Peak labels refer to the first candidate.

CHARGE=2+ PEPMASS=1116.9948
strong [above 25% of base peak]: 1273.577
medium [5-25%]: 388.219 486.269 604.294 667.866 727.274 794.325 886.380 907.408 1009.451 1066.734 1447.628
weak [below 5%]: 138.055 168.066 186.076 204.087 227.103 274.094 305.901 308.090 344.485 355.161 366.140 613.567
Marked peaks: 227.10: int. PE | 355.16: int. PEGA | 388.22: y4 | 604.29: y6 | 907.41: y9 | 1009.45: y21++ | 1273.58: y13 | 1447.63: y15
Rank 1: TNPEGASESSPPTASTDSEPGSK [strong]
Formula: C89H141N25O42
Theoretical neutral mass: 2231.9666 Da
Precursor error: +3.8 ppm

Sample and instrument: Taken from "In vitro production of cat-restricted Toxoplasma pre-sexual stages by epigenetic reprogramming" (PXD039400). Species in the dataset: Homo sapiens and Toxoplasma gondii RH. Experimental condition: strain: RH AP2XII-1 mAID / AP2XI-2 mAID; material: infected human foreskin fibroblast cells; genotype: AP2XII-1 and AP2XI-2 conditional double knockdown (auxin-inducible degron); treatment: indole-3-acetic acid (AP2 depletion); time: 48 h; medium: DMEM with 10% fetal bovine serum. Protein digestion was performed with trypsin. Run on Q Exactive HF.